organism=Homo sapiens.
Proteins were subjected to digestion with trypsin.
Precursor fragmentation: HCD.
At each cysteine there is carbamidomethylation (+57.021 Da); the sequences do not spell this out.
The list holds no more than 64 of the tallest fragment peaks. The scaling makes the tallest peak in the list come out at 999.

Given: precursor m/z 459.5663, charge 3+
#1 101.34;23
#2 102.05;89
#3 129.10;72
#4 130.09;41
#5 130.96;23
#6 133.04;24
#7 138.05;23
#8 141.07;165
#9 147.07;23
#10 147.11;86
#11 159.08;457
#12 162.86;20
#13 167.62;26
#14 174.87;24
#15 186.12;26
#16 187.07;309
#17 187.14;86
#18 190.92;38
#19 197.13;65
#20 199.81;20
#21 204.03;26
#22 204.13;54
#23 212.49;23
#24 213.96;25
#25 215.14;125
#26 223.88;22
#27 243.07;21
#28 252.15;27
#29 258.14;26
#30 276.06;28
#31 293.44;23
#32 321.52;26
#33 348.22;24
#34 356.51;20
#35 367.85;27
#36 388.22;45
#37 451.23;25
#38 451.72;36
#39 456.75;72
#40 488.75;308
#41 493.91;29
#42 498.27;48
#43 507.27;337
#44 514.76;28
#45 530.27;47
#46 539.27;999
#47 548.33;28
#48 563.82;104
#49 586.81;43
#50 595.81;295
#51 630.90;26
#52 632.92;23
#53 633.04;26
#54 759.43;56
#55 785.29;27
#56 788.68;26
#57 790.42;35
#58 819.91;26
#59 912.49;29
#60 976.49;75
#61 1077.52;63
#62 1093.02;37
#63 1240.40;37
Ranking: {"GELTGEVRM[+15.9949]PSGK": 0.50, "GEITGEVRM[+15.9949]PSGK": 0.50}
Ions assigned (best match):
imm(E) 102.05
y1-H2O 129.10
y1-NH3 130.09
y1 147.11
a2 159.08
y2-H2O 186.12
b2 187.07
int LT-CO 187.14
int LT-H2O 197.13
y2 204.13
int LT 215.14
y4 388.22
y8-H2O 2+ 451.23
y8-NH3 2+ 451.72
y9-CH4SO 2+ 456.75
y9 2+ 488.75
y10-CH4SO 2+ 507.27
y10-H2O 2+ 530.27
y10 2+ 539.27
y11-CH4SO 2+ 563.82
y11-H2O 2+ 586.81
y11 2+ 595.81
y7 790.42
y9-CH4SO 912.49
y9 976.49
y10 1077.52